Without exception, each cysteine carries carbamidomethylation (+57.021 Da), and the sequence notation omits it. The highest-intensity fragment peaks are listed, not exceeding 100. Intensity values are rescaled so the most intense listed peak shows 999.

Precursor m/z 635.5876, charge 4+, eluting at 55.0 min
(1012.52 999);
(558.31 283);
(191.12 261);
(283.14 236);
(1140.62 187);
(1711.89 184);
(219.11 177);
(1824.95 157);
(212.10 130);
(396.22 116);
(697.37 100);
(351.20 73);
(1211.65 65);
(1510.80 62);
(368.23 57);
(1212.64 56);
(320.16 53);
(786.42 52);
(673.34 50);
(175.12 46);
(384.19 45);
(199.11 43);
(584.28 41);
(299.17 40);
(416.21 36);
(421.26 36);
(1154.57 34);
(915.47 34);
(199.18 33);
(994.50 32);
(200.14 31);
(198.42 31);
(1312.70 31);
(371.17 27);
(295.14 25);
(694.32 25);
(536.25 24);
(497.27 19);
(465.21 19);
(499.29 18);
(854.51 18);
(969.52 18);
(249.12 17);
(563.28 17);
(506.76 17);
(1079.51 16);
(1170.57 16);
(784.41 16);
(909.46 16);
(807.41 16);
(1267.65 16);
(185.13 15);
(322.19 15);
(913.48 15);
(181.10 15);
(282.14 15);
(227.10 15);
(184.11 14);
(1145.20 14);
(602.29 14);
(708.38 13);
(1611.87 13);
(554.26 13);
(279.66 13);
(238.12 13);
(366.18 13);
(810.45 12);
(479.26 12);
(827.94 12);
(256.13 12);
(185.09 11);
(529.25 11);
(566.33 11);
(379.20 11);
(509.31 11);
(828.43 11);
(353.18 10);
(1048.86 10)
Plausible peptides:
#1 AFTPNAIIGSGPTTAKPEIDHVFR: 99%
Precursor error: -0.7 ppm; Matched intensity: 84%; Bonds covered: 20 of 23; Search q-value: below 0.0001; From protein: Dolichyl-diphosphooligosaccharide--protein glycosyltransferase subunit 2 (G4LWX4); Position in protein: 586-609; Taxon: Schistosoma mansoni; Residues the ladder does not order: A1-F2, N5-A6, P12-T13
Peak labels:
175.12 → y_1
181.10 → TP-H2O internal
184.11 → PN-CO internal
185.13 → AI internal
191.12 → a_2
199.11 → TP internal
200.14 → AK internal
212.10 → PN internal
219.11 → b_2
227.10 → PE internal
238.12 → GPT-H2O internal
249.12 → FT internal
256.13 → GPT internal
279.66 → y_4^2
283.14 → PNA internal
299.17 → NAI internal
320.16 → b_3
322.19 → y_2
366.18 → IDH internal
384.19 → TPNA internal
396.22 → PNAI internal
421.26 → y_3
499.29 → PTTAK internal
506.76 → y_8^2
509.31 → PNAII internal
558.31 → y_4
566.33 → PNAIIG internal
584.28 → b_6-H2O
602.29 → b_6
673.34 → y_5
697.37 → b_7-H2O
708.38 → y_20^3
784.41 → y_14^2
786.42 → y_6
810.45 → b_8-H2O
827.94 → y_15^2
915.47 → y_7
969.52 → y_18^2
994.50 → y_8-H2O
1012.52 → y_8
1140.62 → y_9
1211.65 → y_10
1312.70 → y_11
1510.80 → y_13
1711.89 → y_16
1824.95 → y_17
Probably mixed in: QFNDKTPYTIMFGPDK (3+), giving y_4 416.21, y_5 563.28, y_6 694.32, y_7 807.41

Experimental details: The sample was prepared from Schistosoma mansoni. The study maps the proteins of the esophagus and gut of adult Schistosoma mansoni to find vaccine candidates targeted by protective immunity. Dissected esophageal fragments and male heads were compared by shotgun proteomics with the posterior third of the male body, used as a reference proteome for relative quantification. Conditions of this sample: material: esophageal fragment; time: adult, 45 days after mouse infection. The digest was prepared with trypsin.